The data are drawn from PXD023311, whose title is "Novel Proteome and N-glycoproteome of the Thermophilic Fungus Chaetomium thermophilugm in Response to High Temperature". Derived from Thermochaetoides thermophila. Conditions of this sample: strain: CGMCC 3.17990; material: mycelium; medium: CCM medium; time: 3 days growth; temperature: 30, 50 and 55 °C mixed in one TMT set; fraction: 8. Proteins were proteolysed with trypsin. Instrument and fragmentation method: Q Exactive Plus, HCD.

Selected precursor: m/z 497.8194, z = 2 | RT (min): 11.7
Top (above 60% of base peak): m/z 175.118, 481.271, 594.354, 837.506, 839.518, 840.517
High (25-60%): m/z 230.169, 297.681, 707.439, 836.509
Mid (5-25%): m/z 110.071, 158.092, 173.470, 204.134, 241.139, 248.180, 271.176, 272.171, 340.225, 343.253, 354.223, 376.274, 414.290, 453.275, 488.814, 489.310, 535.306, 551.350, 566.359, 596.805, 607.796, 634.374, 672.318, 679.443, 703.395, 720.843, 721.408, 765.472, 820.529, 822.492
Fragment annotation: 175.118 = y_1 +R | 481.271 = b_3 +[+229.1629]-GGH | 594.354 = b_4 +L | 297.681 = b_4^2 | 707.439 = b_5 +I | 354.223 = b_5^2 | 820.529 = b_6 +L | 158.092 = y_1-17 | 271.176 = y_2-17 | 453.275 = a_3 | 566.359 = a_4 | 679.443 = a_5 | 488.814 = parent-18^2 | 489.310 = parent-17^2 | 110.071 = immonium H | 230.169 = whole tag
Suggested sequence: [+229.1629]-GGHLILR - highly likely, 90%
Chemical formula: C42[13C]4H80N13[15N]O10; Share of listed intensity explained: 48%; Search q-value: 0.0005; From protein: Ubiquitin thioesterase OTU (CTHT_0048930, G0SB53); Protein positions: 118-124; Protein's organism: Chaetomium thermophilum; Measured neutral mass: 993.624 Da